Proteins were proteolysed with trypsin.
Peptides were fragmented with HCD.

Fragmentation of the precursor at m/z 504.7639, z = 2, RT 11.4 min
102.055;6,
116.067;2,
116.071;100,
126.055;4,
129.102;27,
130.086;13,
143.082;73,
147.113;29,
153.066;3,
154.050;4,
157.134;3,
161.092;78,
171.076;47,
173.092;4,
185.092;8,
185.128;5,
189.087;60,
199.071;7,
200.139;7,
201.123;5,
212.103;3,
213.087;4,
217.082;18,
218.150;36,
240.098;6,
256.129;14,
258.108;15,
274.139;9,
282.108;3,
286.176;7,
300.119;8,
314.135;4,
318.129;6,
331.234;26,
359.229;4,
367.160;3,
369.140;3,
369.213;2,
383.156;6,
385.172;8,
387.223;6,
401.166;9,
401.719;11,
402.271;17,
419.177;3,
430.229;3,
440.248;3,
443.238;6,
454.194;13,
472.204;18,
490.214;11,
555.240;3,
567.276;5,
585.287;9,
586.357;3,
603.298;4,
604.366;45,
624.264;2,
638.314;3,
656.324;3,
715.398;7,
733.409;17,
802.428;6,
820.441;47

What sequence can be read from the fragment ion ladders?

The precursor m/z of 504.7639 at charge 2+ translates to a neutral mass of 1007.513 Da.

The y series is read from the C-terminus and starts from water plus a proton (19.018):
y1 147.113: +128.095 = K
y2 218.150: +71.037 = A
y3 331.234: +113.084 = L/I
y4 402.271: +71.037 = A
y6 604.366: +202.095 = a gap that fits A + M, or T + T (order open)
y7 733.409: +129.043 = E
y8 820.441: +87.032 = S
Subtracting the last y ion from MH+: 188.08 = a gap that fits G + M, or S + T (order open)

So far the sequence reads (188.08 Da)SE(202.095 Da)ALAK, with masses in place of the unread parts. L stands for leucine or isoleucine, which have the same mass.

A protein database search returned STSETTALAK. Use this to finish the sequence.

Gap 188.08 -> ST (188.080)
Gap 202.095 -> TT (202.095)
Calculated mass 1007.514 Da; observed 1007.513 Da.

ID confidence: secure
Annotation:
161.092	a2+
189.087	b2+
171.076	b2-H2O+
820.441	y8+
604.366	y6+
218.150	y2+
147.113	y1+
129.102	y1-H2O+
331.234	y3+
217.082	internal SE
402.271	y4+
733.409	y7+
258.108	b3-H2O+
256.129	internal TTA-H2O
130.086	y1-NH3+
401.719	y8-H2O++
274.139	internal TTA
300.119	internal TSE-H2O
200.139	y2-H2O+
286.176	internal TAL
715.398	y7-H2O+
199.071	internal SE-H2O
318.129	internal TSE
802.428	y8-H2O+
102.055	Imm-E
387.223	internal TTAL
201.123	y2-NH3+
185.128	internal AL
173.092	internal TA
157.134	internal AL-CO
419.177	internal TSET
586.357	y6-H2O+